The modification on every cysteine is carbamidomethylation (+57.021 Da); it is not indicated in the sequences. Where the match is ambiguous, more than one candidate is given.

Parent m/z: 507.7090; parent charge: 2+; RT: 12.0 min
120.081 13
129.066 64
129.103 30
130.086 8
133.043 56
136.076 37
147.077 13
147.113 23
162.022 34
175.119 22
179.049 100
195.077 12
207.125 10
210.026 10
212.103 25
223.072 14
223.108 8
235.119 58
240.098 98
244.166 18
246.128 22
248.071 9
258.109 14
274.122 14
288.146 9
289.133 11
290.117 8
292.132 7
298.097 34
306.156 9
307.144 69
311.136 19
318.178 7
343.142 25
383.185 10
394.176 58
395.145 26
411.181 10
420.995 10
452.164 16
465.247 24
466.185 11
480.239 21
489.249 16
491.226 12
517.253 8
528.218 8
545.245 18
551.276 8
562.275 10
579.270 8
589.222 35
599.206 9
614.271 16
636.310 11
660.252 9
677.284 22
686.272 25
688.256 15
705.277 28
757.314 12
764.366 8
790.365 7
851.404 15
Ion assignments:
* 179.049 = y1 +C
* 292.132 = y2 +I
* 452.164 = y3 +C
* 589.222 = y4 +H
* 686.272 = y5 +P
* 757.314 = y6 +A
* 258.109 = b2 +EQ
* 274.122 = y2-H2O
* 240.098 = b2-H2O
* 311.136 = b3-H2O
* 545.245 = b5-H2O
* 705.277 = b6-H2O
* 306.156 = internal-APH
* 411.181 = internal-HCI
* 466.185 = internal-APHC
* 133.043 = C(cam) immonium
Top hit: EQAPHCIC, very high, 99%
PTMs: only the fixed ones; Chemical formula: C40H63N13O14S2; Calculated mass: 1013.4059 Da; Explained intensity: 34%; Bonds covered: 6 of 7; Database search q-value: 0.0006; Protein match: Alpha-2-macroglobulin (A2M, P01023); Precursor neutral mass: 1013.403 Da; Specificity: one end was not made by the enzyme

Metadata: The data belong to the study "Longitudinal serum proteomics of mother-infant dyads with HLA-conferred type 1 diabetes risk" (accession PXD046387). Source species: Homo sapiens. Recorded for this sample: material: serum; clinical group: HLA-conferred type 1 diabetes risk. Protease: trypsin. Note that the data were acquired on Q Exactive HF with HCD fragmentation.